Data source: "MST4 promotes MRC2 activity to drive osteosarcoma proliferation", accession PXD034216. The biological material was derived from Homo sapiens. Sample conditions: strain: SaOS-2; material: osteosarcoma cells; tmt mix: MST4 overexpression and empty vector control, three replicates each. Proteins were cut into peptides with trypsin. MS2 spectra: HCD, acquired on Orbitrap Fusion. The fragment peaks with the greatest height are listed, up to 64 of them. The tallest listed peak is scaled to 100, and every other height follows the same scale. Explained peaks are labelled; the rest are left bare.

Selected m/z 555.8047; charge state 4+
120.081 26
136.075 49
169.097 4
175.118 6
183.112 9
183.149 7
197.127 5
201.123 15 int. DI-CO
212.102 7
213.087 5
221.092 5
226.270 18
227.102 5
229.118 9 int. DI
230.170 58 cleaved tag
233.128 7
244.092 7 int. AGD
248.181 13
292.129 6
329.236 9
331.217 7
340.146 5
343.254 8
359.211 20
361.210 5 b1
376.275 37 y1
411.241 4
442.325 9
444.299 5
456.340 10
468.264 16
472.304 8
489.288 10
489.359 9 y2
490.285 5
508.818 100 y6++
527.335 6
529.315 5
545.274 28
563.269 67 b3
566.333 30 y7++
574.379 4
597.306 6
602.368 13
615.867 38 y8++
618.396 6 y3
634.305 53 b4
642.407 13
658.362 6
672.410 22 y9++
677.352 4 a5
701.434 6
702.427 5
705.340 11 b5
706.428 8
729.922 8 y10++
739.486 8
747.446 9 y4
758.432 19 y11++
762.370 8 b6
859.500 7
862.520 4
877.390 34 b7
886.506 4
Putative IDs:
1) [+229.1629]-MSDAAGDIVDIREEIK[+229.1629] | 0.99
Modifications: a TMT 6/10/11-plex tag on the N-terminus and a TMT 6/10/11-plex tag on K16
Chemical formula: C89[13C]8H164N22[15N]2O32S
Calculated mass: 2219.1873 Da
Precursor mass error: +1.1 ppm
Intensity explained: 57%
Cleavages seen: 13 of 15
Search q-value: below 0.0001
From protein: Unconventional prefoldin RPB5 interactor 1 (URI1, O94763)
Residues: 151-166
Taxon: Homo sapiens
Observed mass: 2219.190 Da
Residues whose order the peaks leave open: S2-D3, I11-R12